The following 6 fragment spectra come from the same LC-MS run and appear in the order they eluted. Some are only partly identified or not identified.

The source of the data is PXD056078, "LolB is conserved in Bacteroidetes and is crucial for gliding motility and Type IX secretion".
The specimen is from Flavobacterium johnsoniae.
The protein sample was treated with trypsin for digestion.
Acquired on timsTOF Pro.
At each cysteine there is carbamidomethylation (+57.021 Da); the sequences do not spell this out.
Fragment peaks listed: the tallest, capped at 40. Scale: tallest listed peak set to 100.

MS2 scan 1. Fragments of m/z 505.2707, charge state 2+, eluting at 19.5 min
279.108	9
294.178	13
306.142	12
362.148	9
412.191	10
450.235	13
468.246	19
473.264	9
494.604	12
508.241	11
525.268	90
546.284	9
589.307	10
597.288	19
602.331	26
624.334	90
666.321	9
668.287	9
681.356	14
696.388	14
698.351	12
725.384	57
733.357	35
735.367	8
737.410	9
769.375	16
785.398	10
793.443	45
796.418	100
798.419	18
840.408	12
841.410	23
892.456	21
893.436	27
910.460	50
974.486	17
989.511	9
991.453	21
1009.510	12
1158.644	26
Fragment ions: y2 294.178, y4 468.246, y5 525.268, y6 624.334, y7 725.384, y8 796.418, y9 910.460, y4-H2O 450.235, y5-NH3 508.241, y9-H2O 892.456, y9-NH3 893.436, b8-H2O 698.351
Match: VNATVGSSFK
Confidence: firm, 99%
Next best: none in contention
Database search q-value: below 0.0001

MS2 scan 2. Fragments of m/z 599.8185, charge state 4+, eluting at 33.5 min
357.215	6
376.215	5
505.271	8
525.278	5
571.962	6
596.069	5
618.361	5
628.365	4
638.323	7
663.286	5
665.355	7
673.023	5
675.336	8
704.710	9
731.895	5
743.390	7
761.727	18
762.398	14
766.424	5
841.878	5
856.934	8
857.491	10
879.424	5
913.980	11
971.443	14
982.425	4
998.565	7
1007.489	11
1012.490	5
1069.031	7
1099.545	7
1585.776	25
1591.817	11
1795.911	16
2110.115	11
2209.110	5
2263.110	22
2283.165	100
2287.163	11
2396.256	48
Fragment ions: y8 971.443, y9 1099.545, y14^2+ 856.934, y20 2283.165, y20^3+ 761.727, b19^2+ 1069.031, y19-NH3 2209.110, p 2396.256
Match: IGDVVSLKGEIWKTDDENHIK
Confidence: good, 90%
Next best: none in contention
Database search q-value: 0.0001

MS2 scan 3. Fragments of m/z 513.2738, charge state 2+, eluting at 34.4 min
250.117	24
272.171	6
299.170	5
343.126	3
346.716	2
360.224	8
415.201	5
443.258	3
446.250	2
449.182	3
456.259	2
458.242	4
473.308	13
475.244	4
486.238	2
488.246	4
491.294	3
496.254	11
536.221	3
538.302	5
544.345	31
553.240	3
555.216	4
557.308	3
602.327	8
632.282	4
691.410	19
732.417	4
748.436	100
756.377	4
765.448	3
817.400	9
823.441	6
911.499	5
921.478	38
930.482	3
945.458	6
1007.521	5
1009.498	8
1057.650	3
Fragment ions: y3 360.224, y4 473.308, y5 544.345, y6 691.410, y7 748.436, y8 911.499, b5 553.240, a2 250.117, internal-ALN 299.170
Match: NYGFALNVK
Confidence: firm, 99%
Next best: none in contention
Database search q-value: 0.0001

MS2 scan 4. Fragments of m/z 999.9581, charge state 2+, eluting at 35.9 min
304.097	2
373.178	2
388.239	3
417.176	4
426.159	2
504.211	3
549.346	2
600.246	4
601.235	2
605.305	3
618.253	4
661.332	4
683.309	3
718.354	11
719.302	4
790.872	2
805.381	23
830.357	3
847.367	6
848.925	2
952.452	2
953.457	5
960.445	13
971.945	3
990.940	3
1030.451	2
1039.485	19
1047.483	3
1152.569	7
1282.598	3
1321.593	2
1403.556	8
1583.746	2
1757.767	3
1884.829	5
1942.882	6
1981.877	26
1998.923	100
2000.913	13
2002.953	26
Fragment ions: y6 661.332, y7 718.354, y8 805.381, y9 952.452, y10 1039.485, y11 1152.569, b3 304.097, b4 417.176, b5 504.211, b6 618.253, b7 719.302, b8 847.367, b9 960.445, b10 1047.483, b6-H2O 600.246, b6-NH3 601.235, b10-NH3 1030.451, b13-NH3 1321.593, p-H2O^2+ 990.940, p 1998.923
Match: DGMISNTQLSFSGGSENVR
Confidence: firm, 99%
Next best: none in contention
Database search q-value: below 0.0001

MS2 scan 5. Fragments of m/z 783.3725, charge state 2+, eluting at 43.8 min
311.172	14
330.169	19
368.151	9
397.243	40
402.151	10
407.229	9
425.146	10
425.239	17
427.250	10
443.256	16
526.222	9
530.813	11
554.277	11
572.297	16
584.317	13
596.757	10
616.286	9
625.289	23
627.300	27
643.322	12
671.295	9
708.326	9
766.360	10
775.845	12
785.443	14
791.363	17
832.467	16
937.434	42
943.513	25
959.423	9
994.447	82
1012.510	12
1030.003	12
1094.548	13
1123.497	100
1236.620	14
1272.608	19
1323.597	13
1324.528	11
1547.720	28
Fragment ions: y5 627.300, y7 937.434, y8 994.447, y9 1123.497, y11 1323.597, b3 330.169, b4 443.256, b5 572.297, b4-H2O 425.239, b5-H2O 554.277
Match: ELSIEGFYTDYTK
Confidence: firm, 99%
Next best: none in contention
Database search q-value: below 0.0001

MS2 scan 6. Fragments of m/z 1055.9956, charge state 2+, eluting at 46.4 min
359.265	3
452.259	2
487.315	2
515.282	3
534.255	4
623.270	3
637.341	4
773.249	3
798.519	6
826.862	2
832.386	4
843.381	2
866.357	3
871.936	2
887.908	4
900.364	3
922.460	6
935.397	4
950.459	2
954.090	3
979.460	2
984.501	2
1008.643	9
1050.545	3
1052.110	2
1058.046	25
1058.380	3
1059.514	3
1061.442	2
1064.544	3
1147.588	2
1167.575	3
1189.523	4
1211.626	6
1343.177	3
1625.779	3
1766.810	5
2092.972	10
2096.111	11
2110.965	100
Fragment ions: y5 637.341, y8 922.460, y10 1064.544, y11 1211.626, b8 900.364, b11 1189.523
Match: YNDSGTYVFAAGDIGIEYR
Confidence: tentative, 60%
Next best: none in contention